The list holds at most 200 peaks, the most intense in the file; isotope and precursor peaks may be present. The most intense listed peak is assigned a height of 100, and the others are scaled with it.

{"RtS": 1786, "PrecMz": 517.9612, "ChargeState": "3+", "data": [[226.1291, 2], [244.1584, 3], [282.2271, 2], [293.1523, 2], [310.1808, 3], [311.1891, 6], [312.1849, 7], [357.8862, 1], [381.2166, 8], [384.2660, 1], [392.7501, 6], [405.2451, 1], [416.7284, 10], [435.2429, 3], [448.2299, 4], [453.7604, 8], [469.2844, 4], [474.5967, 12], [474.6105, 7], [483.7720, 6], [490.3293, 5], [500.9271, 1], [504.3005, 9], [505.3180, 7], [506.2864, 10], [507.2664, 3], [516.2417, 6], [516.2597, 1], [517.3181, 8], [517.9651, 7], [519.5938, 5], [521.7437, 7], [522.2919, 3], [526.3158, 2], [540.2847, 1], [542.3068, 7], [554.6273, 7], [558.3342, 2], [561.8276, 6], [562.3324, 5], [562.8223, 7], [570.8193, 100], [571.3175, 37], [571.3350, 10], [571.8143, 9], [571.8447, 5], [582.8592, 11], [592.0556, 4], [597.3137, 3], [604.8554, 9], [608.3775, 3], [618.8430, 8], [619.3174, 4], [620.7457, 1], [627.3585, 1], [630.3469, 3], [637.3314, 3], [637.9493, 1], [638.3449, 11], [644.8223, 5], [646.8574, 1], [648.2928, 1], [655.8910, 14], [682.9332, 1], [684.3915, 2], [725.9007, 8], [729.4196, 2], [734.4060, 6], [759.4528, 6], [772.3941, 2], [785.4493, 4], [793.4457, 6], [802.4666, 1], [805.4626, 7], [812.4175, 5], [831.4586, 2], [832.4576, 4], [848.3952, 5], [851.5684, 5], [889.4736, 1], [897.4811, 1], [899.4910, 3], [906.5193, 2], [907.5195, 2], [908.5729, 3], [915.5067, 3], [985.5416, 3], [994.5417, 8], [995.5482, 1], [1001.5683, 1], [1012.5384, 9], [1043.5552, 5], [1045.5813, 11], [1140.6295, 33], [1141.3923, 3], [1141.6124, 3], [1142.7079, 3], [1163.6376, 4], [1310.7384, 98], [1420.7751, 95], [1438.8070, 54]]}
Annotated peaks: y9^2+ = 570.82; y11 = 1310.74; y12-H2O = 1420.78; y12 = 1438.81; y9^2+ isotope = 571.32; y9 = 1140.63; y9^2+ 2nd isotope = 571.81; y7^2+ = 453.76; y10-NH3^2+ = 618.84; prec^3+ = 517.97; y6 = 793.45; b7 = 759.45; y8 = 1043.56; y5-H2O = 619.32; y5 = 637.33; y2 = 310.18; y8^2+ = 522.29; y2-NH3 = 293.15; y7 isotope = 907.52; y7 = 906.52; y11-H2O^2+ = 646.86; y10^2+ = 627.36; y7-NH3 = 889.47
Interpretation: IQGIPHLRPTEYK [99%]
Precursor error: +3.1 ppm | Share of listed intensity explained: 57% | Cleavages seen: 9 of 12 | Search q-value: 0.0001 | Protein: Large ribosomal subunit protein eL34y (RPL34B, Q9FE65)

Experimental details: Sample species: Arabidopsis thaliana. Experimental condition: material: seedlings; time: 10 days; extract: anti-GFP immunoprecipitation. For digestion, trypsin was used. The peptide ions were fragmented by CID; the mass spectrometer was timsTOF Pro.